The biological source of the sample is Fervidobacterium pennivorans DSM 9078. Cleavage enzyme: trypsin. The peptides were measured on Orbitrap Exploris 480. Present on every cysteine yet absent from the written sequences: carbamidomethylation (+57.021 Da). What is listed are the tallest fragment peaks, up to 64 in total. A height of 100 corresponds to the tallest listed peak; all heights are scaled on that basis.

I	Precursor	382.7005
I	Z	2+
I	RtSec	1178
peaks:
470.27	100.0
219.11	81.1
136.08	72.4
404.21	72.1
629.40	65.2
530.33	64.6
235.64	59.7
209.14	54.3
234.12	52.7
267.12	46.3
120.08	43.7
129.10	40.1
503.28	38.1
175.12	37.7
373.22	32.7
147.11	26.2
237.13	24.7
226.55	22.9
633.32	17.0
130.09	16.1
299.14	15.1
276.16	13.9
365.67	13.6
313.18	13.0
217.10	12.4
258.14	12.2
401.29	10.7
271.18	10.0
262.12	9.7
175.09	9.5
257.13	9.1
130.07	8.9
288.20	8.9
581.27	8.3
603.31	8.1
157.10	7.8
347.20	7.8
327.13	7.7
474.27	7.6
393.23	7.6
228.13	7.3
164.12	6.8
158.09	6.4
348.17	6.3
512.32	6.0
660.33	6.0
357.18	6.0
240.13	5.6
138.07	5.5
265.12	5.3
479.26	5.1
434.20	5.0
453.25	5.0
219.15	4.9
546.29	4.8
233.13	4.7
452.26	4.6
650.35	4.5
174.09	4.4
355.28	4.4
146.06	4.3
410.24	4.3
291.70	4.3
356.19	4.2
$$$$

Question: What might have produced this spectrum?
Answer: NFVGAEK, probability 0.99

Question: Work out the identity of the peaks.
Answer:
mz,ion
120.08,immonium F
129.10,y1-H2O
130.09,y1-NH3
147.11,y1
228.13,internal VGA
234.12,a2
258.14,y2-H2O
262.12,b2
276.16,y2
347.20,y3
357.18,internal VGAE
404.21,y4
503.28,y5
633.32,y6-NH3
650.35,y6

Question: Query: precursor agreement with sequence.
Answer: The deviation from the calculated m/z of 382.7005 is 0.0 ppm.

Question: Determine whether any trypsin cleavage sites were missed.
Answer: No.

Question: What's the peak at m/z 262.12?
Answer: m/z 262.12 is b2: the first 2 residues (NF), charge 1+.

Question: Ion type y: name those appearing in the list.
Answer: y1, y2, y3, y4, y5 and y6.